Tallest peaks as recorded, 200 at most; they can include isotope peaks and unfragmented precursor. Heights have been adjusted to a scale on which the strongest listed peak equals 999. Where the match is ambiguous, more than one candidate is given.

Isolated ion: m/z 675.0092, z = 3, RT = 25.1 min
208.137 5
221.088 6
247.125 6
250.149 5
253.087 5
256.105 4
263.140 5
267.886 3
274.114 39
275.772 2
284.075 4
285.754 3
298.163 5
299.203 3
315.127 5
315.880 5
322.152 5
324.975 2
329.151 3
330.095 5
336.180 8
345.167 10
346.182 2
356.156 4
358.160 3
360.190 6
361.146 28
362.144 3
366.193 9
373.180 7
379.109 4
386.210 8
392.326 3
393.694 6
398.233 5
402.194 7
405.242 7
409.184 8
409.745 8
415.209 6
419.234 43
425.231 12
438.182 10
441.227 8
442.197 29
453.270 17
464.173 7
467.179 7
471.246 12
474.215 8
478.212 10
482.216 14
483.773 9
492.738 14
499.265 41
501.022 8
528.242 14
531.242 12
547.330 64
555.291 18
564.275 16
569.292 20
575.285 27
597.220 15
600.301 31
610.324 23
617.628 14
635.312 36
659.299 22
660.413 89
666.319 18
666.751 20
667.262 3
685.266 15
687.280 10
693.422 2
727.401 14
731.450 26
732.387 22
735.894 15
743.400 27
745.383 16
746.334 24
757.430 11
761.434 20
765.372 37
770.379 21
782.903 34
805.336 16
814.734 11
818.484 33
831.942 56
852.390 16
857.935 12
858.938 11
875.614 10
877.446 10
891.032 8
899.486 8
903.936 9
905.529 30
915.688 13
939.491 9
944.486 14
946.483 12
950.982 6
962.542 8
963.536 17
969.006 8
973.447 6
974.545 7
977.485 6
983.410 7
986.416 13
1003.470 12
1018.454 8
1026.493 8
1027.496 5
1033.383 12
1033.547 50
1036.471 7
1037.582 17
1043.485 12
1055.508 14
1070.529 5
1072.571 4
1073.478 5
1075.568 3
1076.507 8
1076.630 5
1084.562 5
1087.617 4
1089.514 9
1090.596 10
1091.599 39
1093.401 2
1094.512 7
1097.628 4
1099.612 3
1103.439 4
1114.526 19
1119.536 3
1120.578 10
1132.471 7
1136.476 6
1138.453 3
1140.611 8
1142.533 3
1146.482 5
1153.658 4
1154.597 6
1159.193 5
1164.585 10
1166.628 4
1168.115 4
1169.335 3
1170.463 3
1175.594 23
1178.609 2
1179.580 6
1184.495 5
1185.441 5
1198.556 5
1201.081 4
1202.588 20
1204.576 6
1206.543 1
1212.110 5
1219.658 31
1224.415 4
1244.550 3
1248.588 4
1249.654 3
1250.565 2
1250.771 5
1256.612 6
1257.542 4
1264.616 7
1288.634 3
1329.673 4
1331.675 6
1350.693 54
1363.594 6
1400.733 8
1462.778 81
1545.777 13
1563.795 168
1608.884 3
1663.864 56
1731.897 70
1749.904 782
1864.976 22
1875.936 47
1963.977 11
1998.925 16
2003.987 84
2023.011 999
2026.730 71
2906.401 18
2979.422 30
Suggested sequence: SWSVTDKEGAGSSALKRPF (prob. 0.99)
Formula: C89H139N25O29; Precursor error: -5.6 ppm; Backbone bonds with an ion: 15 of 18; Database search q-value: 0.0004; Residues whose order the peaks leave open: S1-W2, D6-K7, P18-F19
Fragment matches:
mz,ion
256.105,b2-H2O
263.140,y2
274.114,b2
315.127,internal-EGAG
361.146,b3
362.144,b3+i
373.180,internal-WSV
393.694,b7-H2O^2
409.745,y7^2
419.234,y3
442.197,b4-H2O
453.270,y8^2
474.215,internal-TDKE
531.242,b10^2
547.330,y4
610.324,y12^2
660.413,y5
731.450,y6
818.484,y7
831.942,y16^2
905.529,y8
962.542,y9
973.447,b9-NH3
1033.547,y10
1043.485,b10-H2O
1072.571,y11-H2O
1090.596,y11
1202.588,y12-NH3
1219.658,y12
1363.594,b14
1462.778,y14
1545.777,y15-H2O
1563.795,y15
1731.897,y17-H2O
1749.904,y17
2023.011,prec

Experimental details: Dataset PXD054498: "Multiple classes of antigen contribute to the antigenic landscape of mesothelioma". The sample material stems from Homo sapiens. No enzymatic digestion preceded the measurement of these peptides. Instrument | Bruker Daltonics timsTOF series.